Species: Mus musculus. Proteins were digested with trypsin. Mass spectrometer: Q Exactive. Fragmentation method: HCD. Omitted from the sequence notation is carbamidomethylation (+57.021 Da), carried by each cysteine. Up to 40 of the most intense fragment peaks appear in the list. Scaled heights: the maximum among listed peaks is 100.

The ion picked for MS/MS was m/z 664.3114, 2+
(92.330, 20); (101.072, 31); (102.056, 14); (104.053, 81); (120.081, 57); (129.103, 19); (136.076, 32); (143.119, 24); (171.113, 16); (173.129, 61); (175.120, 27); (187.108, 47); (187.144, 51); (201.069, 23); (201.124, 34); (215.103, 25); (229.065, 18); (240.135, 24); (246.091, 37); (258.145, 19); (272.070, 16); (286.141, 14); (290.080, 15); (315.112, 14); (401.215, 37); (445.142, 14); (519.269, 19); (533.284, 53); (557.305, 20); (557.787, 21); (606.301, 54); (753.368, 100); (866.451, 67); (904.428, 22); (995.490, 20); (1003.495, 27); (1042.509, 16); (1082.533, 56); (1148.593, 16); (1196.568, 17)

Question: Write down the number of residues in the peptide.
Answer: The peptide has 11 residues.

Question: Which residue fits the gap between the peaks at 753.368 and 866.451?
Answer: The distance between the peaks is 113.083, which fits the residue mass of leucine or isoleucine (L/I), 113.084.

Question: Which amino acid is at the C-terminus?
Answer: Arginine [R].

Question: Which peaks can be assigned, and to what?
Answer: 753.368 y6, 104.053 immonium M, 866.451 y7, 120.081 immonium F, 1082.533 y9, 606.301 y5, 246.091 b2, 175.120 y1, 995.490 y8, 519.269 y4, 229.065 b2-NH3, 1196.568 y10, 315.112 b3-H2O, 102.056 immonium E, 445.142 b4-NH3

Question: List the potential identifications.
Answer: MNSELFSWGTR (confidence 99%)